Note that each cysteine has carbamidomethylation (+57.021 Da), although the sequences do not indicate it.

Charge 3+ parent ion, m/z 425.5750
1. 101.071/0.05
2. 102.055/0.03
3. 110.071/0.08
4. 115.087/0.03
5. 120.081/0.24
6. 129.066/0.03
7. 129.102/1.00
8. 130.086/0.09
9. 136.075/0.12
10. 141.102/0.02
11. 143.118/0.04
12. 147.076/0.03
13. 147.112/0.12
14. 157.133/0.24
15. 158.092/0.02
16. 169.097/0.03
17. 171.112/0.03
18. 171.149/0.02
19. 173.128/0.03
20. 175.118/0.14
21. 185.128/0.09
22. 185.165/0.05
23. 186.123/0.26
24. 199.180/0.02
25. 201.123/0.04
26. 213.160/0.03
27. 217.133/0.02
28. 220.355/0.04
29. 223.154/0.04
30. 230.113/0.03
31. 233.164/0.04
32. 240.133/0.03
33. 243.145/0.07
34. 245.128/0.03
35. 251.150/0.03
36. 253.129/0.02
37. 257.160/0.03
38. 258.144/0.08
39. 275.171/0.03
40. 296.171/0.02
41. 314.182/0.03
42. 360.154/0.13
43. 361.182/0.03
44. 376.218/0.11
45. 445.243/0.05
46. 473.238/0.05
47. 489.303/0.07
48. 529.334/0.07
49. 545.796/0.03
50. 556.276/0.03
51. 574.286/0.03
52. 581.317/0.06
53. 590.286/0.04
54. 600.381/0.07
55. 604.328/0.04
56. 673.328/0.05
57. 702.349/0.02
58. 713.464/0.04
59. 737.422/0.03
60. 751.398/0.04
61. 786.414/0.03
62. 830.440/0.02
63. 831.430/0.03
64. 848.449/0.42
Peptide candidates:
1. IAGGKPFDITQK, probability 0.99
Mods: none
Formula: C58H95N15O17
Explained intensity: 64%
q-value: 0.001
Interpreted peaks: 147.112 = y1 | 275.171 = y2 | 376.218 = y3 | 489.303 = y4 | 604.328 = y5 | 751.398 = y6 | 848.449 = y7 | 545.796 = y10++ | 581.317 = y11++ | 185.128 = b2 | 786.414 = b8 | 129.102 = y1-H2O | 130.086 = y1-NH3 | 257.160 = y2-H2O | 258.144 = y2-NH3 | 830.440 = y7-H2O | 831.430 = y7-NH3 | 157.133 = a2 | 243.145 = GGK internal | 314.182 = AGGK internal | 360.154 = PFD internal | 473.238 = PFDI internal | 574.286 = PFDIT internal | 702.349 = PFDITQ internal | 101.071 = immonium Q | 120.081 = immonium F

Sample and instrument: Ancient human dental calculus specimens were analysed to compare how the demineralisation acid (EDTA or HCl) and the protein extraction method (ultrafiltration, acetone precipitation or SP3 magnetic beads) affect recovered proteome complexity and sequence coverage. Soluble and insoluble (GuHCl) protein fractions were processed separately or pooled, with extraction blanks run alongside. The sample: organism: Homo sapiens; material: ancient dental calculus; protein fraction: insoluble (GuHCl). Enzyme used for proteolysis: trypsin.